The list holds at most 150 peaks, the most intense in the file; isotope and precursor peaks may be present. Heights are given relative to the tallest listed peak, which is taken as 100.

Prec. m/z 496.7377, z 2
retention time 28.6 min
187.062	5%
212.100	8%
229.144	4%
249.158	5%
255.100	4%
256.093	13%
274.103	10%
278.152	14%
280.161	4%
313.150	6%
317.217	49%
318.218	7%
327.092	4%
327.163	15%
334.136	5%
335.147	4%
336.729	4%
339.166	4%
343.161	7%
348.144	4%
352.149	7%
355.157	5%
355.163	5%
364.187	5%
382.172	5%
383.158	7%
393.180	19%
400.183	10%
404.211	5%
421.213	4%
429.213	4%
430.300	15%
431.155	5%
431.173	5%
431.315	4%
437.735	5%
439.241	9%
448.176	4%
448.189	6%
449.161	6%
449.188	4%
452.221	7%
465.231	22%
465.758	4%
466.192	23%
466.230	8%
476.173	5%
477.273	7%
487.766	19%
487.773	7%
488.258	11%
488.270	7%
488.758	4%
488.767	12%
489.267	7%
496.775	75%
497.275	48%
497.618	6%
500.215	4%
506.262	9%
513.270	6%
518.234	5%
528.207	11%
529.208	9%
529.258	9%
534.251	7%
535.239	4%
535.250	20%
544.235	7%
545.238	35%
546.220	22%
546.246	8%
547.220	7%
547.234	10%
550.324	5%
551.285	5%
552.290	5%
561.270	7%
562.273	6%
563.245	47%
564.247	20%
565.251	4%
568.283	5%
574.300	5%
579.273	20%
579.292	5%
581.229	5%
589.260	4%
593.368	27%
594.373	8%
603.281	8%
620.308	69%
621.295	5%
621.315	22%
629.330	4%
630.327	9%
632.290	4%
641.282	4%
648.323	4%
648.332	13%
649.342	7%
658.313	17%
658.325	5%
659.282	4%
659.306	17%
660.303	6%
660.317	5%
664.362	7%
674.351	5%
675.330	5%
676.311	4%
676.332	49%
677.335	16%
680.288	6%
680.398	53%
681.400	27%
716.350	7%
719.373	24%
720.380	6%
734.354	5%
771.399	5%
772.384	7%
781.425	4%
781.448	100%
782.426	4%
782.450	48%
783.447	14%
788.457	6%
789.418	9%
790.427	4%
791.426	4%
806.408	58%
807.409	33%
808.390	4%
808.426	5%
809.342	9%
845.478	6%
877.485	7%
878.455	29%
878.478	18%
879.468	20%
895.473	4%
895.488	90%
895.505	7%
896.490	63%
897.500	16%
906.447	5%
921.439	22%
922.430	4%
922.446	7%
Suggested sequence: ADSVNLDMK, 99%
Modifications: none
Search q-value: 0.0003
Protein match: Uncharacterized protein (NEF87_004636, A0ABY6HYD1)
Neutral mass: 991.461 Da
Order taken from the database: M8-K9
Assignments:
- 620.308: y5
- 806.408: y7
- 807.409: y7 M+1
- 719.373: y6
- 621.315: y5 M+1
- 921.439: y8
- 393.180: y3
- 278.152: y2
- 256.093: b3-H2O
- 488.258: y4-H2O
- 274.103: b3
- 506.262: y4
- 603.281: y5-NH3
- 452.221: y8-H2O++
- 922.446: y8 M+1
- 720.380: y6 M+1
- 355.163: b4-H2O

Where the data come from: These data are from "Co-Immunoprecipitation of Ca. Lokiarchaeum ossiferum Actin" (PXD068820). Taxon: Candidatus Lokiarchaeum ossiferum. Recorded for this sample: material: formaldehyde-crosslinked cell lysate; treatment: anti-Lokiactin antibody pull-down; extract: immunoprecipitation, on-bead digest. The digest was prepared with trypsin. Acquired on timsTOF HT.